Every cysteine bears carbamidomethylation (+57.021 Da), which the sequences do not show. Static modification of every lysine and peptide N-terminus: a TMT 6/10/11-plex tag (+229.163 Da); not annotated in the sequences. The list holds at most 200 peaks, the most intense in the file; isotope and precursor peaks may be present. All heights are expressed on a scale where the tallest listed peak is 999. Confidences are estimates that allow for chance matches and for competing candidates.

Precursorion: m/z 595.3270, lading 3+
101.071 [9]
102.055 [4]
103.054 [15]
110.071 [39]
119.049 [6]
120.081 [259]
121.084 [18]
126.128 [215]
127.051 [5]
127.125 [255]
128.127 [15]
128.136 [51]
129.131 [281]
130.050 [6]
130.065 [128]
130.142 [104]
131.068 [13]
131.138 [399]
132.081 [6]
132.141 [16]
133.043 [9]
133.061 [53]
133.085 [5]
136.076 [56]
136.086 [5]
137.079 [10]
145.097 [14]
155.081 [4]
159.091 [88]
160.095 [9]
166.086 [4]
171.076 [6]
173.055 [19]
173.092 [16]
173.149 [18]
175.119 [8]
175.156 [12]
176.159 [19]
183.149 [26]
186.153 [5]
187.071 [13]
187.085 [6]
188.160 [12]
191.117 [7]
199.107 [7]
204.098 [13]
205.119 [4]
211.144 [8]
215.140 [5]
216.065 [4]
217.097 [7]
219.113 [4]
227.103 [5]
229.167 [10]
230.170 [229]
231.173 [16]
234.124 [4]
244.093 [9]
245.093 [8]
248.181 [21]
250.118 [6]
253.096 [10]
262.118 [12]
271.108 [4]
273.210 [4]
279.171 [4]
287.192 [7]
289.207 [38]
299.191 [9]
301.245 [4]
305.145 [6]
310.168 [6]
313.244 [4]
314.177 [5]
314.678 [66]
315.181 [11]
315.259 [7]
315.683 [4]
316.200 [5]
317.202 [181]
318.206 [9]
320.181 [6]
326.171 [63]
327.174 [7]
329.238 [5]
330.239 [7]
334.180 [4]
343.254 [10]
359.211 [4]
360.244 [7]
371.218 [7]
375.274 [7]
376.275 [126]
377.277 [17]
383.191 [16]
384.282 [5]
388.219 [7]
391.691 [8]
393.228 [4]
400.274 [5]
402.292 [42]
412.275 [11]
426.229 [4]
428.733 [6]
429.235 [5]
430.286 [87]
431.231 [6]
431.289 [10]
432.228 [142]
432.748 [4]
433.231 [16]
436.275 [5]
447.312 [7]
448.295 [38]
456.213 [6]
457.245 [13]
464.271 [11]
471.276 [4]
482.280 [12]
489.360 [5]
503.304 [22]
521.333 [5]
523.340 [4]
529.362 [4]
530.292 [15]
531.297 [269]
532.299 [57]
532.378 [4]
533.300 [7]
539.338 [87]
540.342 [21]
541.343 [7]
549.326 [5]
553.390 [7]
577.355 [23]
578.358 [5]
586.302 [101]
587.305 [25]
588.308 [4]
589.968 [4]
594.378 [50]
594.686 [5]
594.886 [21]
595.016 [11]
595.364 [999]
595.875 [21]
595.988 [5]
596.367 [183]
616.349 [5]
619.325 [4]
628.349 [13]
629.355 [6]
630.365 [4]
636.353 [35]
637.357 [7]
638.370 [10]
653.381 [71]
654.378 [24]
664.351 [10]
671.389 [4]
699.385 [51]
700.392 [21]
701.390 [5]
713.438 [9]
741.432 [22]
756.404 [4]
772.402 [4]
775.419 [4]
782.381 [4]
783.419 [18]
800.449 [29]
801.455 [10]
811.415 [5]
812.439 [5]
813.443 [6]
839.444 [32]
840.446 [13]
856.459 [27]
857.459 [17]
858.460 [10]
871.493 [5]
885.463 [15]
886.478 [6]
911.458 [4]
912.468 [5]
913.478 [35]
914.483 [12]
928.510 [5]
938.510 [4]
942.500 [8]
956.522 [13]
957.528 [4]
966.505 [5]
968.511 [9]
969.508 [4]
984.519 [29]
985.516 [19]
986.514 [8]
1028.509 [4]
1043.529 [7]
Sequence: SDVPIDGAFNYK [near certain]
Mods: only the fixed ones | Chemical formula: C76[13C]8H128N16[15N]2O24 | Monoisotopic mass: 1782.9558 Da | Error: +1.9 ppm | Share of listed intensity explained: 55% | Backbone bonds with an ion: 11 of 11 | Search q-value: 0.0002 | From protein: Prolactin-inducible protein homolog (PIP, F6V6R7) | Position in protein: 74-85 | Protein's organism: Equus caballus | Peptide ends: one end was not made by the enzyme | Residues whose order the peaks leave open: none
Marked peaks: 376.275 (y1); 539.338 (y2); 653.381 (y3); 800.449 (y4); 871.493 (y5); 928.510 (y6); 1043.529 (y7); 317.202 (b1); 432.228 (b2); 531.297 (b3); 628.349 (b4); 741.432 (b5); 856.459 (b6); 913.478 (b7); 984.519 (b8); 636.353 (y3-17); 783.419 (y4-17); 966.505 (b8-18); 289.207 (a1); 503.304 (a3); 713.438 (a5); 956.522 (a8); 173.055 (DG internal); 183.149 (PI-28 internal); 191.117 (AF-28 internal); 211.144 (PI internal); 219.113 (AF internal); 234.124 (FN-28 internal); 244.093 (DGA internal); 262.118 (FN internal); 326.171 (PID internal); 383.191 (PIDG internal); 120.081 (imm F); 136.076 (imm Y); 230.170 (cleaved tag); 126.128 (reporter); 127.125 (reporter); 128.127 (reporter); 128.136 (reporter); 129.131 (reporter); 130.142 (reporter); 131.138 (reporter); 121.084 (imm F isotope); 132.141 (reporter isotope); 137.079 (imm Y isotope); 231.173 (cleaved tag isotope); 318.206 (b1 isotope); 327.174 (PID internal isotope); 377.277 (y1 isotope); 433.231 (b2 isotope); 532.299 (b3 isotope); 533.300 (b3 2nd isotope); 540.342 (y2 isotope); 541.343 (y2 2nd isotope); 629.355 (b4 isotope); 637.357 (y3-17 isotope); 801.455 (y4 isotope); 857.459 (b6 isotope); 858.460 (b6 2nd isotope); 914.483 (b7 isotope); 957.528 (a8 isotope); 985.516 (b8 isotope); 986.514 (b8 2nd isotope)

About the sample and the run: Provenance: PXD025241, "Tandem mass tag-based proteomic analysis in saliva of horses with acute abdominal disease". The biological material was derived from Equus caballus. Conditions of this sample: material: saliva; mixed conditions: acute abdominal disease and healthy horses with pooled internal standard. Digested with trypsin. Data were collected on Q Exactive Plus.